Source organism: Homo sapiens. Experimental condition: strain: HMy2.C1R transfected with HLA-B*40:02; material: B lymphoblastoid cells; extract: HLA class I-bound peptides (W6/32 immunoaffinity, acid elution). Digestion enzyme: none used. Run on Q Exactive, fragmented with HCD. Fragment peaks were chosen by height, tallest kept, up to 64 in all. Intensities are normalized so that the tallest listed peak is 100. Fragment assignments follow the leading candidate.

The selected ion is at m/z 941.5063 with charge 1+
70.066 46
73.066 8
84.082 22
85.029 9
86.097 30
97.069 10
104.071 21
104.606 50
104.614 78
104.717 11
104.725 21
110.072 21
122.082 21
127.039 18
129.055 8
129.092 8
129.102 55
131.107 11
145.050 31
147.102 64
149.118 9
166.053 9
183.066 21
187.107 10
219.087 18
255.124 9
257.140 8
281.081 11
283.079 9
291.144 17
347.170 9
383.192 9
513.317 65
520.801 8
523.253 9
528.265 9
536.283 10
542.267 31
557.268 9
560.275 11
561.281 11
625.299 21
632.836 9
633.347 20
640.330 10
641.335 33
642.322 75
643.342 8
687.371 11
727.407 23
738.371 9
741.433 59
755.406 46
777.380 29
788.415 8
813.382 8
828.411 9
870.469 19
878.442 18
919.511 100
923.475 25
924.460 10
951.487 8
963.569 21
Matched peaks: y2 at 187.107 | y5 at 513.317 | y7 at 741.433 | y8 at 870.469 | b6 at 642.322 | b7 at 755.406 | b6-17 at 625.299 | b7-17 at 738.371 | a7 at 727.407 | imm P at 70.066 | imm L/I at 86.097
Top candidate: AEVEGRLPA (confidence 0.98)
Modified residues: none
Mass error: +1.3 ppm
Share of listed intensity explained: 28%
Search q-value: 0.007
From protein: Formin-binding protein 1 (FNBP1, Q96RU3)
Location: 480-488